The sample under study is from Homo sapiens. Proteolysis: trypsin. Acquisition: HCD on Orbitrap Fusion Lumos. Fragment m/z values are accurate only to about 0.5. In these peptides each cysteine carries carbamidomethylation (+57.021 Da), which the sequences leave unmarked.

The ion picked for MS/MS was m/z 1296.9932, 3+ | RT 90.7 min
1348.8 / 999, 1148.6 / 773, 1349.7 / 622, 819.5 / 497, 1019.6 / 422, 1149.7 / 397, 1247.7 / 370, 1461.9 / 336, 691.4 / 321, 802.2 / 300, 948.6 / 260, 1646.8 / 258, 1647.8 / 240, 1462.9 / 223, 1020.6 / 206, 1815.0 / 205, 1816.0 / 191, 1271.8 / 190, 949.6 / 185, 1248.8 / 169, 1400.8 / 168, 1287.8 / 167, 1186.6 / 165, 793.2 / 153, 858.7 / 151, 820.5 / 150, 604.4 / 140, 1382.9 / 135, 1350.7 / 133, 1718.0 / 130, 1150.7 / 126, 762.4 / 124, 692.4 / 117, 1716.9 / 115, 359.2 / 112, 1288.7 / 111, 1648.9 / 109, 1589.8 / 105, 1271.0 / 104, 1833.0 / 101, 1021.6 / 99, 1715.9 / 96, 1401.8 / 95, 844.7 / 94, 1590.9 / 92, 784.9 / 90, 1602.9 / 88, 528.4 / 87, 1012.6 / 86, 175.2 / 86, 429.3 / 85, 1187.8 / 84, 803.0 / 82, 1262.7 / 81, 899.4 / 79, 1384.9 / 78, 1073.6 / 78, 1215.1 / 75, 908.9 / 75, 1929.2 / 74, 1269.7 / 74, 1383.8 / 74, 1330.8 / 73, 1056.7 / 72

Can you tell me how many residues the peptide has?
39 residues long.

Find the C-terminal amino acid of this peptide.
Arginine, written R.

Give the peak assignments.
| m/z | ion |
|---|---|
| 175.2 | y1 |
| 359.2 | y3 |
| 604.4 | y6 |
| 691.4 | y7 or b7 |
| 762.4 | b8 or y8 |
| 802.2 | b16^2+ |
| 819.5 | y9 |
| 820.5 | y9 iso1 |
| 858.7 | b17^2+ |
| 948.6 | y10 |
| 949.6 | y10 iso1 |
| 1019.6 | y11 |
| 1020.6 | y11 iso1 |
| 1056.7 | b11-17 |
| 1073.6 | b11 |
| 1148.6 | y12 |
| 1149.7 | y12 iso1 |
| 1186.6 | b12 |
| 1187.8 | b12 iso1 |
| 1215.1 | b24^2+ |
| 1247.7 | y13 |
| 1248.8 | y13 iso1 |
| 1269.7 | b13-18 |
| 1287.8 | b13 |
| 1288.7 | b13 iso1 |
| 1330.8 | y14-18 |
| 1348.8 | y14 |
| 1349.7 | y14 iso1 |
| 1400.8 | b14 |
| 1401.8 | b14 iso1 |
| 1461.9 | y15 |
| 1462.9 | y15 iso1 |
| 1589.8 | y16 |
| 1590.9 | y16 iso1 |
| 1602.9 | b16 |
| 1646.8 | y17 |
| 1647.8 | y17 iso1 |
| 1715.9 | b17 |
| 1716.9 | b17 iso1 |
| 1718.0 | y18 |
| 1815.0 | b18 |
| 1816.0 | b18 iso1 |
| 1833.0 | y19 |

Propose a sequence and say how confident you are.
FAISQSGASHSLTISDLVLEDAGQITVEAEGASSSAALR
Certainty: firm, 99%